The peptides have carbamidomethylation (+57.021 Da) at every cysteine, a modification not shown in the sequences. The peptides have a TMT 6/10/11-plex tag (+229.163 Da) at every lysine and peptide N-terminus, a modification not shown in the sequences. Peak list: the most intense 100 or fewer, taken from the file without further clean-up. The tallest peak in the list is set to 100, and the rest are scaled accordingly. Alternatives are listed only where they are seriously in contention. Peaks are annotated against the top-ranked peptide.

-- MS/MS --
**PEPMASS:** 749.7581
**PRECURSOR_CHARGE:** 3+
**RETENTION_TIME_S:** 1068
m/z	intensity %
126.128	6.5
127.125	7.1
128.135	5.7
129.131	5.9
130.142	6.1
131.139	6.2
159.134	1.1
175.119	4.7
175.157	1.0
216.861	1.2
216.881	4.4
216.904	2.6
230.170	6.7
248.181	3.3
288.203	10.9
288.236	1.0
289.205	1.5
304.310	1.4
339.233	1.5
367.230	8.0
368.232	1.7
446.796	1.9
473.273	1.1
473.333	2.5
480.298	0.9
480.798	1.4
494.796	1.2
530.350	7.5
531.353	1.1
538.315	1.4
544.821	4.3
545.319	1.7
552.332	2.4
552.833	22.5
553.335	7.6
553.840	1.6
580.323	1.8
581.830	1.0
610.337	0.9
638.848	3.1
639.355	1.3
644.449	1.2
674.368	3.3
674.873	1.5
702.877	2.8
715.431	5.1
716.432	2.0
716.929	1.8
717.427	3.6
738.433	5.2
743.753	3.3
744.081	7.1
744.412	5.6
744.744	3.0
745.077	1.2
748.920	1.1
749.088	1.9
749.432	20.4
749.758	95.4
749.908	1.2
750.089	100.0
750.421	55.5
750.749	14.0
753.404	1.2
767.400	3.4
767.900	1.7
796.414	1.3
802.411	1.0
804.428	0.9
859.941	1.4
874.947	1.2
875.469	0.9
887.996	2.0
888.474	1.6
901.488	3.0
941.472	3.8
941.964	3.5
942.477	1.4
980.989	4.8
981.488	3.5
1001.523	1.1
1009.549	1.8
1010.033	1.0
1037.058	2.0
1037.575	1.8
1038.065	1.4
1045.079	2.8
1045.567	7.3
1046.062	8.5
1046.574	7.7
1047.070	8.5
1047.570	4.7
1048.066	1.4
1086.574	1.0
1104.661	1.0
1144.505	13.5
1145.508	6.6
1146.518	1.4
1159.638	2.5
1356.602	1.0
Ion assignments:
mz,ion
175.119,y1
288.203,y2
480.298,y7(2+)
544.821,y8(2+)
802.411,y13(2+)
644.449,b2
1159.638,b7
580.323,b7(2+)
887.996,b10(2+)
743.753,parent-H2O(3+)
744.081,parent-NH3(3+)
749.758,parent(3+)
230.170,intact tag
126.128,reporter ion
127.125,reporter ion
128.135,reporter ion
129.131,reporter ion
130.142,reporter ion
131.139,reporter ion
289.205,y2 13C
545.319,y8(2+) 13C
744.412,parent-NH3(3+) 13C
744.744,parent-NH3(3+) 13C2
745.077,parent-NH3(3+) 13C3
750.089,parent(3+) 13C
750.421,parent(3+) 13C2
750.749,parent(3+) 13C3
First choice: GKPSSEDEKEAGGLR [almost certain, 99%]
Error: +2.2 ppm
Intensity explained: 60%
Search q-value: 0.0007
Taxon: Rattus norvegicus
Observed mass: 2246.252 Da

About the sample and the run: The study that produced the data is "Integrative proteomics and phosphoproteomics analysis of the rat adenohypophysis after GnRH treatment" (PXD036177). The sample comes from Rattus norvegicus. The peptides come from proteins digested with trypsin. MS/MS on Q Exactive HF, fragmentation by HCD.